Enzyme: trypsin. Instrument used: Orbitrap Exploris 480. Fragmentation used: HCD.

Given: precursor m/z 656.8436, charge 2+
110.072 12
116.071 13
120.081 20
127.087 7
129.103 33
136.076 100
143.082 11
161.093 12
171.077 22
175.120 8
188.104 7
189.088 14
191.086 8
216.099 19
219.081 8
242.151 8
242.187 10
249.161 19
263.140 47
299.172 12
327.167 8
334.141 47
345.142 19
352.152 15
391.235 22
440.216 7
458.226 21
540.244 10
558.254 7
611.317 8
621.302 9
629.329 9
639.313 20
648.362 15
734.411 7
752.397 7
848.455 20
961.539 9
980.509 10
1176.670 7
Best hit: STYINTEIKPF [99%]
Modified residues: none; Calculated monoisotopic mass: 1311.6711 Da; Share of listed intensity explained: 62%; Backbone bonds with an ion: 6 of 10; Termini: one end was not made by the enzyme; Order not shown by the fragments: S1-T2, T6-I8, P10-F11
Fragment matches:
110.072 12 ?
116.071 13 ?
120.081 20 Imm-F
127.087 7 ?
129.103 33 ?
136.076 100 Imm-Y
143.082 11 ?
161.093 12 a2
171.077 22 b2-H2O
175.120 8 ?
188.104 7 int. NT-CO
189.088 14 b2
191.086 8 ?
216.099 19 int. NT
219.081 8 ?
242.151 8 ?
242.187 10 int. IK
249.161 19 ?
263.140 47 y2
299.172 12 ?
327.167 8 ?
334.141 47 b3-H2O
345.142 19 int. NTE
352.152 15 b3
391.235 22 y3
440.216 7 ?
458.226 21 int. INTE
540.244 10 ?
558.254 7 ?
611.317 8 ?
621.302 9 ?
629.329 9 ?
639.313 20 ?
648.362 15 ?
734.411 7 y6
752.397 7 ?
848.455 20 y7
961.539 9 y8
980.509 10 ?
1176.670 7 ?